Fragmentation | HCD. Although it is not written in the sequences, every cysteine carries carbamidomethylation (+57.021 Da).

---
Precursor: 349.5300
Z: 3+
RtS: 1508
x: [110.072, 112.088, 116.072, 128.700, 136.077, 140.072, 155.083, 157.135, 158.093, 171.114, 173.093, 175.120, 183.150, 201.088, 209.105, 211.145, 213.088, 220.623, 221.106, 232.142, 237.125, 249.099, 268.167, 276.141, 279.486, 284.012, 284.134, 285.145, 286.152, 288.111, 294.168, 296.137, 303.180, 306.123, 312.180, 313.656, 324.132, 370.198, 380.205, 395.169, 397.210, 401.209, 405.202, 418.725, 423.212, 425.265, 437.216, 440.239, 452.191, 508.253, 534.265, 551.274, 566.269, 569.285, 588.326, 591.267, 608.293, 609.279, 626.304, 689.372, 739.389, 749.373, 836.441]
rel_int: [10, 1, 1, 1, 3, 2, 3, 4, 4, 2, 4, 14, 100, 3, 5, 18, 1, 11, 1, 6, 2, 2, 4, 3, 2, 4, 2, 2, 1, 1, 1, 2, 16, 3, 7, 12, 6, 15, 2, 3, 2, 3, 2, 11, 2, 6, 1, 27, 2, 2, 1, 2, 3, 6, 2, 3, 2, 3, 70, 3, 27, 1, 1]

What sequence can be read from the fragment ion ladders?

The precursor sits at m/z 349.5300 with charge 3+, so the neutral mass is 1045.568 Da.

y ladder as read from the C-terminus, with water plus a proton (19.018) as the base:
y1 175.120: +156.102 = R
y2 232.142: +57.022 = G
y3 303.180: +71.038 = A
y4 440.239: +137.059 = H
y5 569.285: +129.046 = E
y6 626.304: +57.019 = G
y7 739.389: +113.085 = L/I
y8 836.441: +97.052 = P
Step from the final y ion to the whole peptide (MH+): 210.13 = perhaps L/I + P (order unknown)

Result: [210.13]PLGEHAGR, incomplete where a mass is shown. I and L are not distinguished.

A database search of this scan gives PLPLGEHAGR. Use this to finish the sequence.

Gap 210.13 -> PL (210.137)
Whole peptide: calculated 1045.567 Da, measured 1045.568.

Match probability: 99%
Matched peaks:
* 183.150 = a2+
* 626.304 = y6+
* 440.239 = y4+
* 739.389 = y7+
* 211.145 = b2+
* 303.180 = y3+
* 370.198 = y7++
* 175.120 = y1+
* 313.656 = y6++
* 220.623 = y4++
* 418.725 = y8++
* 110.072 = imm(H)
* 232.142 = y2+
* 324.132 = GEH internal
* 569.285 = y5+
* 209.105 = HA internal
* 268.167 = PLG internal
* 158.093 = y1-NH3+
* 395.169 = GEHA internal
* 306.123 = GEH-H2O internal
* 276.141 = y5-H2O++
* 609.279 = y6-NH3+
* 279.486 = y8+++
* 397.210 = PLGE internal
* 608.293 = y6-H2O+
* 423.212 = y4-NH3+
* 551.274 = y5-H2O+
* 285.145 = y5++
* 171.114 = LG internal
* 286.152 = y3-NH3+
* 836.441 = y8+
* 112.088 = imm(R-NH3)
* 437.216 = LGEH internal